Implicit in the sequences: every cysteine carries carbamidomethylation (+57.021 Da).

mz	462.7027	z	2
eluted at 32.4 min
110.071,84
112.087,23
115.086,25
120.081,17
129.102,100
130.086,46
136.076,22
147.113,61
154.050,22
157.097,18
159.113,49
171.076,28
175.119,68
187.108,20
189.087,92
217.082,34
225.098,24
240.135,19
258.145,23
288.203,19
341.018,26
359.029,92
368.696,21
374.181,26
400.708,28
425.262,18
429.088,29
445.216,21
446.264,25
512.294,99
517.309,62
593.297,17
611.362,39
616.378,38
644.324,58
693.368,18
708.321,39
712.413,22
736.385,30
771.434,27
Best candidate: SEDM(+15.99)GLEK, probability 99%
Mods: oxidation on M4
Molecular formula: C36H61N9O17S
Monoisotopic mass: 923.3906 Da
Error: +0.3 ppm
Matched intensity: 32%
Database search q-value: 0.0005
Species: Dehalobacter restrictus
Neutral mass: 923.391 Da
Residues whose order the peaks leave open: S1-E2, G5-E7
Assigned peaks: y1-H2O 129.10; y1-NH3 130.09; y1 147.11; a2 189.09; b2 217.08; y2-H2O 258.15; y4 446.26; y5 593.30; y6-CH4SO 644.32; y6 708.32

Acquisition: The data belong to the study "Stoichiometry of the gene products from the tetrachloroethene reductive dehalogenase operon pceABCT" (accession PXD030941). Sample from Dehalobacter restrictus. Cleavage enzyme: trypsin. Spectra were recorded on Orbitrap Exploris 480 using HCD fragmentation.